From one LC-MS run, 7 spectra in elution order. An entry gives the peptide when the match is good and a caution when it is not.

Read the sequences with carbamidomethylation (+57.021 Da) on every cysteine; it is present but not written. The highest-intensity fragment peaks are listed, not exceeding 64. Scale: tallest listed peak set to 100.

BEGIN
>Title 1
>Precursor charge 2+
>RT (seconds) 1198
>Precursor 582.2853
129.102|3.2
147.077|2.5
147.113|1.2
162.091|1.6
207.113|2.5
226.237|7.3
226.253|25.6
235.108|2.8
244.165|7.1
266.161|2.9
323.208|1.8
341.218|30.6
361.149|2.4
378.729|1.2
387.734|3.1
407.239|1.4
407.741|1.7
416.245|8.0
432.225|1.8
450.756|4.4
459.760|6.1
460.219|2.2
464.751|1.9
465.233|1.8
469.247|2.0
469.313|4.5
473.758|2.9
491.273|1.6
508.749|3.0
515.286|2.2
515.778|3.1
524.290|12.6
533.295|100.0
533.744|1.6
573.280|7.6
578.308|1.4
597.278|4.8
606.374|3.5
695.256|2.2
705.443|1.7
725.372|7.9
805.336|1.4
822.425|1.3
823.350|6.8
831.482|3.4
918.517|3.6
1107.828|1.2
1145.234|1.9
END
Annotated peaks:
- 129.102: y1-H2O
- 147.113: y1
- 207.113: a2
- 235.108: b2
- 244.165: y2
- 266.161: internal HK
- 323.208: y3-H2O
- 341.218: y3
- 361.149: b4-H3PO4
- 387.734: y7-H3PO4²⁺
- 416.245: y8-H3PO4²⁺
- 459.760: y9-H3PO4²⁺
- 460.219: b5-H3PO4
- 465.233: y8²⁺
- 469.313: y4
- 508.749: y9²⁺
- 533.295: parent-H3PO4²⁺
- 573.280: parent-H2O²⁺
- 597.278: b6-H3PO4
- 606.374: y5
- 695.256: b6
- 705.443: y6
- 725.372: b7-H3PO4
- 805.336: b7-H2O
- 822.425: b8-H3PO4
- 823.350: b7
- 831.482: y8-H3PO4
- 918.517: y9-H3PO4
Proposed peptides:
  FSGS(+79.97)VHKPPK - near certain
Chemical formula: C50H79N14O16P

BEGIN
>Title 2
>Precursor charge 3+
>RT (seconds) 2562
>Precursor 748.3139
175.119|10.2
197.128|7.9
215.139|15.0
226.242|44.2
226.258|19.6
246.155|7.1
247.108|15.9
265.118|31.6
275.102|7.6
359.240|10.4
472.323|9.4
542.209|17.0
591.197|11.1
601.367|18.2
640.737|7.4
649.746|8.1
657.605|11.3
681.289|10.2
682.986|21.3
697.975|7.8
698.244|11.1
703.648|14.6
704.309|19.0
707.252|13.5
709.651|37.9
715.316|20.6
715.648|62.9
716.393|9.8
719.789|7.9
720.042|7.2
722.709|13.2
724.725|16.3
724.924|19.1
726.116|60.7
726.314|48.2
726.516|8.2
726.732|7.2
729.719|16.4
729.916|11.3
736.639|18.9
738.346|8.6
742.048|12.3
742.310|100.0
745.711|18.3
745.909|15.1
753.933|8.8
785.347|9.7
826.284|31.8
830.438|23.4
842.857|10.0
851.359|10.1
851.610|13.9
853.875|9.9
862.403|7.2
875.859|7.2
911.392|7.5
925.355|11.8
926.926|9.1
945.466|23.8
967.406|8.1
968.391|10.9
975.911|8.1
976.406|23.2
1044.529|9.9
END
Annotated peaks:
- 175.119: y1
- 246.155: y2
- 265.118: a2
- 275.102: b2-H2O
- 359.240: y3
- 472.323: y4
- 591.197: b9-H2O²⁺
- 601.367: y5
- 640.737: b10-H2O²⁺
- 698.244: b11-H2O²⁺
- 707.252: b11²⁺
- 715.648: parent-H3PO4³⁺
- 716.393: y6
- 742.310: parent-H2O³⁺
- 785.347: y13²⁺
- 830.438: y7
- 853.875: y14²⁺
- 862.403: y15-H3PO4²⁺
- 911.392: y15²⁺
- 926.926: y16-H3PO4²⁺
- 945.466: y8
- 967.406: y16-NH3²⁺
- 975.911: y16²⁺
- 1044.529: y9
Proposed peptides:
  EYEDHRSS(+79.97)DVDNDEIIAR - toss-up
  EYEDHRS(+79.97)SDVDNDEIIAR - toss-up
Positional isomers that this scan does not fully resolve.

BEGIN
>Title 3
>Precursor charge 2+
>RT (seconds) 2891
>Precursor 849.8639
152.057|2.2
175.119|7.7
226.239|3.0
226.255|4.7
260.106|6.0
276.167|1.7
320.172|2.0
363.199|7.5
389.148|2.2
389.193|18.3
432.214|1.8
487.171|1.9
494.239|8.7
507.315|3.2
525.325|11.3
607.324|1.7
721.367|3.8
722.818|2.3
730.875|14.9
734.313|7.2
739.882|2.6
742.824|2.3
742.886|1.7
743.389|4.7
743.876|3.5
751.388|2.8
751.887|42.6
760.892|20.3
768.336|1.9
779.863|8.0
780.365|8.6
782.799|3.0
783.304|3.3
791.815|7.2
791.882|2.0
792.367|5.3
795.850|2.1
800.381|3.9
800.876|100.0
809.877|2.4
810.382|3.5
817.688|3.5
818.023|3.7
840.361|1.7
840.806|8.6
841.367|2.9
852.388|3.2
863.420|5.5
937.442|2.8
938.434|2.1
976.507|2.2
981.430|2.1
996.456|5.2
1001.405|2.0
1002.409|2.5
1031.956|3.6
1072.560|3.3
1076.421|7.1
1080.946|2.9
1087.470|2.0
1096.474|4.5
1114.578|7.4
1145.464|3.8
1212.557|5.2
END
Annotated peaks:
- 175.119: y1
- 320.172: b2
- 389.193: b3-H3PO4
- 487.171: b3
- 507.315: y4-H2O
- 525.325: y4
- 722.818: y11-H3PO4²⁺
- 800.876: parent-H3PO4²⁺
- 1076.421: b8-H3PO4
- 1114.578: y9-H3PO4
- 1212.557: y9
Proposed peptides:
  RYS(+79.97)PPYYS(+79.97)PPRR - very likely
Chemical formula: C71H105N21O24P2

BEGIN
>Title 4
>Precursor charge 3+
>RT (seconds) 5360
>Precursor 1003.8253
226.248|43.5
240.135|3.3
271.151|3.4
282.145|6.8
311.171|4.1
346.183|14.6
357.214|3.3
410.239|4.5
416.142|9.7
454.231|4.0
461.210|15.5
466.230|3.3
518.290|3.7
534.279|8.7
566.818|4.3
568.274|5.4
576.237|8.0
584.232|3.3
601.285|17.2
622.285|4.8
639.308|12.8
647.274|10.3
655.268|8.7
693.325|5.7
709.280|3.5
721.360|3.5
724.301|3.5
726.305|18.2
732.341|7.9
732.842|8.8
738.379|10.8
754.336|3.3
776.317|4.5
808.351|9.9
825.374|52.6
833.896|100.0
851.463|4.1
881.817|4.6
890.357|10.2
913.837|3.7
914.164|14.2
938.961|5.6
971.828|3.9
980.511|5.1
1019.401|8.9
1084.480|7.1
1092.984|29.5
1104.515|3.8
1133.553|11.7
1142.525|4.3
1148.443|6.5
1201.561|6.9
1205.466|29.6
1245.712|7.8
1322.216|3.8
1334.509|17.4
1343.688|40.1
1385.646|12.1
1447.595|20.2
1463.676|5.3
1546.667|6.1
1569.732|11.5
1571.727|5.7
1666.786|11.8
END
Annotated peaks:
- 271.151: b2
- 282.145: internal PPS
- 466.230: internal PPSPS
- 518.290: b10-H3PO4²⁺
- 534.279: b5-H3PO4
- 566.818: b11-H3PO4²⁺
- 601.285: y11²⁺
- 693.325: y13²⁺
- 808.351: b7-H2O
- 833.896: y16²⁺
- 938.961: y18²⁺
- 1104.515: y10
- 1133.553: b10
- 1201.561: y11
- 1245.712: b12-H3PO4
- 1343.688: b12
- 1385.646: y13
- 1569.732: y15
- 1666.786: y16
Proposed peptides:
  NRPPS(+79.97)PPPPLPLPPSPSPPPSQQMSSSR - very likely
Chemical formula: C129H206N37O42PS

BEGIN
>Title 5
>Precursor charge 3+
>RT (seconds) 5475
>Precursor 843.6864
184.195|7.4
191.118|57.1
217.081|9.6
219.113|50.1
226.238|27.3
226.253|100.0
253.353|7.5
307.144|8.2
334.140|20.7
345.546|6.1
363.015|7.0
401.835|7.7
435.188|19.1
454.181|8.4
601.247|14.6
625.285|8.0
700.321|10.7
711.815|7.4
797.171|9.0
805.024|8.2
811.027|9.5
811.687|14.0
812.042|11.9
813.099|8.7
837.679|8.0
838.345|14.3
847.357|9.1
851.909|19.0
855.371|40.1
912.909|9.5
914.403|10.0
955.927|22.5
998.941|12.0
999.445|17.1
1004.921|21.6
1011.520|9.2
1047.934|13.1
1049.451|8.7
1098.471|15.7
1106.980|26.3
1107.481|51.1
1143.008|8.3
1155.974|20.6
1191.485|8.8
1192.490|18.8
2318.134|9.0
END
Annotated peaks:
- 191.118: a2
- 217.081: internal DT
- 219.113: b2
- 307.144: y2
- 334.140: b3
- 435.188: b4
- 454.181: y3
- 601.247: y4
- 700.321: y5
- 811.027: parent-H3PO4³⁺
- 837.679: parent-H2O³⁺
- 855.371: y14-H3PO4²⁺
- 998.941: y17-H3PO4²⁺
- 999.445: y17-H3PO4²⁺ isotope
- 1047.934: y17²⁺
- 1098.471: y18²⁺
- 1106.980: y19-H3PO4²⁺
- 1107.481: y19-H3PO4²⁺ isotope
- 1155.974: y19²⁺
- 1191.485: y20²⁺
Proposed peptides:
  FADTSSLGS(+79.97)YANKEDYVFM(+15.99)CK - very likely
Chemical formula: C107H158N25O40PS2

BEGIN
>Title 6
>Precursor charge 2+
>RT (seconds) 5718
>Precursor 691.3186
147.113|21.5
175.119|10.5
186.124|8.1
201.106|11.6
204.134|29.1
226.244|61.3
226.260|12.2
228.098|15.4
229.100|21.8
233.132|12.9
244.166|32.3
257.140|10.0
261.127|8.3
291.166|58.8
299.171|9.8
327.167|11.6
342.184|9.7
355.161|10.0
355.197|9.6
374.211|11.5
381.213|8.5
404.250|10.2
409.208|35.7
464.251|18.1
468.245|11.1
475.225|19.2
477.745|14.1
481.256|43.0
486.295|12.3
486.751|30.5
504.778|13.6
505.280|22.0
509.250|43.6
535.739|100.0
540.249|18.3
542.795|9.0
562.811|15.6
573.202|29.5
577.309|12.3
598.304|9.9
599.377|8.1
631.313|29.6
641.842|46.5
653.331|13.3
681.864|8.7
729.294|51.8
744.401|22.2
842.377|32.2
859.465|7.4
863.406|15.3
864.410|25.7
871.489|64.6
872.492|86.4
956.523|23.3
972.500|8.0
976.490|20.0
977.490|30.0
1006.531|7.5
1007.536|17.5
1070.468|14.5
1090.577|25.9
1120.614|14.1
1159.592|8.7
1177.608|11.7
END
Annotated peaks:
- 175.119: y1
- 342.184: internal PML
- 381.213: a4
- 409.208: b4
- 475.225: y5-H3PO4
- 486.751: y10-H3PO4²⁺
- 535.739: y10²⁺
- 540.249: b5
- 573.202: y5
- 631.313: y7-H3PO4
- 653.331: b6
- 729.294: y7
- 744.401: y8-H3PO4
- 842.377: y8
- 972.500: y10-H3PO4
- 1070.468: y10
Proposed peptides:
  (-17.03)-QTVPMLGVS(+79.97)SSGR - toss-up
  (-17.03)-QTVPMLGVSSS(+79.97)GR - long shot
  (-17.03)-QTVPMLGVSS(+79.97)SGR - long shot
Positional isomers that this scan does not fully resolve.

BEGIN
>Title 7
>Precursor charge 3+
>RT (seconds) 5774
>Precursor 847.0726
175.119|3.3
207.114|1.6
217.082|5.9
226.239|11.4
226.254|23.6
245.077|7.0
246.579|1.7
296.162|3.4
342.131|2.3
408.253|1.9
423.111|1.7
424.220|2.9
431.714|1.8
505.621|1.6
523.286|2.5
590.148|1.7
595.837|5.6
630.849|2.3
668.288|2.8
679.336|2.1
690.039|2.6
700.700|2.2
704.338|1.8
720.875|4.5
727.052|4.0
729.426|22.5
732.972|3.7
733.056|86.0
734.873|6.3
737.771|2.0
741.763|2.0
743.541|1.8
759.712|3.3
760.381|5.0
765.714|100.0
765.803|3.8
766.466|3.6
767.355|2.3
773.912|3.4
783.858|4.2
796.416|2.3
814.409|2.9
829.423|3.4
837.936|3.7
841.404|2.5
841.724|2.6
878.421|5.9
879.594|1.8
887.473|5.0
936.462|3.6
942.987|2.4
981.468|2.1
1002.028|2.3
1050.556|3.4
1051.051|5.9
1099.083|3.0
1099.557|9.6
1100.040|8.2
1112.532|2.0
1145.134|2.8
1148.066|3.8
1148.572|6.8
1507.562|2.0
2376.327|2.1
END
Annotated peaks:
- 175.119: y1
- 217.082: a2
- 245.077: b2
- 296.162: internal PPT
- 342.131: b3
- 424.220: internal PPTQ
- 523.286: internal PPTQV
- 595.837: y12²⁺
- 668.288: b6
- 679.336: y13²⁺
- 729.426: y7
- 765.714: y21³⁺
- 767.355: b7
- 773.912: y15-H3PO4²⁺
- 814.409: parent-H3PO4³⁺
- 837.936: y16-H3PO4²⁺
- 841.404: parent-NH3³⁺
- 878.421: y16-NH3²⁺
- 887.473: y17-H3PO4²⁺
- 936.462: y17²⁺
- 1002.028: y19-H3PO4²⁺
- 1050.556: y20-H3PO4²⁺
- 1051.051: y20-H3PO4²⁺ isotope
- 1099.083: y21-H3PO4²⁺
- 1148.066: y21²⁺
- 1148.572: y21²⁺ isotope
Proposed peptides:
  DEPPTQVQTWS(+79.97)GPLGHPITGVSR - very likely
Chemical formula: C108H168N31O38P

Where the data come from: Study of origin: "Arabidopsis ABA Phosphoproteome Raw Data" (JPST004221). organism=Arabidopsis thaliana. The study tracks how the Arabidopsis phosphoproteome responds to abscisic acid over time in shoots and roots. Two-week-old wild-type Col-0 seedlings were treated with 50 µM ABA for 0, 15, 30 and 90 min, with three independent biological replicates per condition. Conditions of this sample: strain: Col-0; genotype: wild type; material: root; treatment: abscisic acid (ABA); dose: 50 µM; time: 0 min; extract: phosphopeptide enrichment (HAMMOC). Digestion protease: trypsin. Mass spectrometer: Q Exactive. Fragmentation method: HCD.